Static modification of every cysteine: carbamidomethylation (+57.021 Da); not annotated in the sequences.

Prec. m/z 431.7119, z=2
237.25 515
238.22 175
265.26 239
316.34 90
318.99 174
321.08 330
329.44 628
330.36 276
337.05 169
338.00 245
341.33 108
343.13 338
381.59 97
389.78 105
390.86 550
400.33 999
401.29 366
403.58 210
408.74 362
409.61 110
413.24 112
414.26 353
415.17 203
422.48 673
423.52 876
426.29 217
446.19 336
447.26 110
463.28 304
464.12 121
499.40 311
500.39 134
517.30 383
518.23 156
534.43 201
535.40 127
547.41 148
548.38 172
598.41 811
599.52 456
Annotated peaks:
  329.44 y3 +PGR
  400.33 y4 +A
  547.41 y5 +F
  316.34 b4
  463.28 b5 +F
  534.43 b6 +A
  401.29 y4 isotope
  464.12 b5 isotope
Possible identities:
* SGGNFAPGR - 40%
Observed mass: 861.409 Da

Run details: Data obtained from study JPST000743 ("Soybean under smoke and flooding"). Experimental condition: organism: Glycine max. The peptides come from proteins digested with trypsin. For these measurements the instrument was LTQ Orbitrap. Low-resolution MS/MS; allow 0.5 m/z on fragment masses.